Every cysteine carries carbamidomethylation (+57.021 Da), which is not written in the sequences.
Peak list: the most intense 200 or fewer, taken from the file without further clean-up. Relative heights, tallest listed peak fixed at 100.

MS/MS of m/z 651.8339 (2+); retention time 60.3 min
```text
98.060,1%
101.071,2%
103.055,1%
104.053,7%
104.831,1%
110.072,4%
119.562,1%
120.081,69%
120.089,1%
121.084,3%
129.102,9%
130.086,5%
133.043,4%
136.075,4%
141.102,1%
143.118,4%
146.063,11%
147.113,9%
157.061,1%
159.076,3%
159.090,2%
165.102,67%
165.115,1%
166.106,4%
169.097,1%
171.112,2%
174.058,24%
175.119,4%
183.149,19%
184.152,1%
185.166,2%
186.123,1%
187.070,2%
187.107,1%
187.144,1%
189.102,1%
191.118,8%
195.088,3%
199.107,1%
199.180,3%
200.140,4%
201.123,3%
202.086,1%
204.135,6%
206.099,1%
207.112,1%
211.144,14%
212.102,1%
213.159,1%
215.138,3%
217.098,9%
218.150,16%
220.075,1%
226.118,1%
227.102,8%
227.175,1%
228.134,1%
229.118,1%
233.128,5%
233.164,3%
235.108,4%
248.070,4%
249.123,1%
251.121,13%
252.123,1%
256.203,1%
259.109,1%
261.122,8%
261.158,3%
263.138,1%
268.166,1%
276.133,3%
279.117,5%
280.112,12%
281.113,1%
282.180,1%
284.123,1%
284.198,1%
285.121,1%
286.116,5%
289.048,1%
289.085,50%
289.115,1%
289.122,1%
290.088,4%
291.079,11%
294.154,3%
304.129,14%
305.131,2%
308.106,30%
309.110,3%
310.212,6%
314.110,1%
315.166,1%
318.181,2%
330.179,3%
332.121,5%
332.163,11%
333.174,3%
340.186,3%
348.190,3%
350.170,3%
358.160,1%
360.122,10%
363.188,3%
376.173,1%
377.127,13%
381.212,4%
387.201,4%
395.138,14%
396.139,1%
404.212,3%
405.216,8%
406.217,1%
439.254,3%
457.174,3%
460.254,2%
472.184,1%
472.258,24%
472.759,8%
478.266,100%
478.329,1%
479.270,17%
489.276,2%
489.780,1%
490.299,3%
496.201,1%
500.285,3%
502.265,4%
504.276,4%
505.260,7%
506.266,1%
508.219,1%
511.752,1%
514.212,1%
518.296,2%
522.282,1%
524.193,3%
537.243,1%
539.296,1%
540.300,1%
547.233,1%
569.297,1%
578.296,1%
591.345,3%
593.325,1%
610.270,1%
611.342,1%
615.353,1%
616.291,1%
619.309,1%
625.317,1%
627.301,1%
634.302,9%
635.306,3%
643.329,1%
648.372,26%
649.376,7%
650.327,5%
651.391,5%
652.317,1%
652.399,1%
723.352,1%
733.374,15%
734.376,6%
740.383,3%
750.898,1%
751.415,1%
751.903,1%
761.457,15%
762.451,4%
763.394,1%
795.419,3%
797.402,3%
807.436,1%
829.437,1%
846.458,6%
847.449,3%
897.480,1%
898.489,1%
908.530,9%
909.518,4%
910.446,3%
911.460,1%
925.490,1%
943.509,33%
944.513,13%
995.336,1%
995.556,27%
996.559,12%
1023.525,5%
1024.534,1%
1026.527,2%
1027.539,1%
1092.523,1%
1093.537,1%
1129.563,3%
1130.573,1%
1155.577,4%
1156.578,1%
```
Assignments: 120.081 imm. F | 121.084 imm. F iso1 | 129.102 y1-H2O | 130.086 y1-NH3 | 133.043 imm. C(cam) | 136.075 imm. Y | 147.113 y1 | 200.140 y2-H2O | 201.123 y2-NH3 | 218.150 y2 | 268.166 internal GIP | 280.112 a2 | 281.113 a2 iso1 | 284.198 internal LGI | 308.106 b2 | 309.110 b2 iso1 | 318.181 internal FLG | 330.179 internal SFL-H2O | 332.163 internal PYA | 348.190 internal SFL | 377.127 b3-H2O | 381.212 y3 | 395.138 b3 | 396.139 b3 iso1 | 405.216 internal SFLG | 406.217 internal SFLG iso1 | 460.254 y4-H2O | 478.266 y4 | 479.270 y4 iso1 | 489.276 y9-H2O++ | 489.780 y9-H2O++ iso1 | 508.219 internal CSFL | 524.193 b4-H2O | 569.297 y10-H2O++ | 578.296 y10++ | 591.345 y5 | 648.372 y6 | 649.376 y6 iso1 | 761.457 y7 | 908.530 y8 | 995.556 y9 | 996.559 y9 iso1 | 1155.577 y10 | 1156.578 y10 iso1
Top candidate: FCSFLGIPYAK
Conf.: confident
PTMs: only the fixed ones
Formula: C63H91N13O15S
Mass error: +4.2 ppm
Intensity explained: 42%
Protein match: Carboxylesterase type B domain-containing protein (PSYICH_LOCUS13980, A0A9P0D7M9)
Position in protein: 51-61
Protein's organism: Psylliodes chrysocephalus
Measured neutral mass: 1301.653 Da

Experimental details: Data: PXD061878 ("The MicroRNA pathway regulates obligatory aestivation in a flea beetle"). Sample species: Psylliodes chrysocephalus. Sample conditions: material: whole body, adult females (pool of 4). Cleavage enzyme: trypsin. The instrument in this experiment was Q Exactive; ions were fragmented by HCD.